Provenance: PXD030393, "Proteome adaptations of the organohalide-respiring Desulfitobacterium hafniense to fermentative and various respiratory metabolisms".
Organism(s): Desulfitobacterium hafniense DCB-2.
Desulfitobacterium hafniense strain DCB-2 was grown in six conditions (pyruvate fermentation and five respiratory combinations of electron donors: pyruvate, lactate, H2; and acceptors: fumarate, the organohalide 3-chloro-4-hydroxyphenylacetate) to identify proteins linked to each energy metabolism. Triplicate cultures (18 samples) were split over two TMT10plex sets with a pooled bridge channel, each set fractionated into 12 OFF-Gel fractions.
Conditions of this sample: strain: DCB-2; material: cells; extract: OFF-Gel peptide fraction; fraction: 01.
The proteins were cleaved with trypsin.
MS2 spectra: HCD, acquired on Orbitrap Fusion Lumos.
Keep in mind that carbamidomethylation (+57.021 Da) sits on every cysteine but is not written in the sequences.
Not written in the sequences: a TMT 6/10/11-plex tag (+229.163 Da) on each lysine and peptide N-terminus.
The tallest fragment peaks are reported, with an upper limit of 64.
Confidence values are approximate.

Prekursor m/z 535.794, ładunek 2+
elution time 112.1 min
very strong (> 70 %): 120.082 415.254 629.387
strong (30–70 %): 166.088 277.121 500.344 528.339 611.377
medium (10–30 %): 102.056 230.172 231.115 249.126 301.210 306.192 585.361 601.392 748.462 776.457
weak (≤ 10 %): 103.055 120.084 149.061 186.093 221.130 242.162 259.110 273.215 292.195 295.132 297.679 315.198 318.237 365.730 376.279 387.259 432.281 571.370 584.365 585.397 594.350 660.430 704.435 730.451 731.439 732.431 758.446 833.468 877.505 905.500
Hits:
* ANLTFEF - 99%
Backbone bonds with an ion: 6 of 6
Neutral mass: 1069.573 Da
Residues whose order the peaks leave open: none
Ion assignments:
166.088	y1
295.132	y2
301.210	b1
415.254	b2
528.339	b3
629.387	b4
776.457	b5
905.500	b6
277.121	y2-H2O
611.377	b4-H2O
758.446	b5-H2O
273.215	a1
387.259	a2
500.344	a3
601.392	a4
748.462	a5
877.505	a6
221.130	int(TF-CO)
231.115	int(TF-H2O)
249.126	int(TF)
102.056	E immonium
120.082	F immonium
230.172	tag ion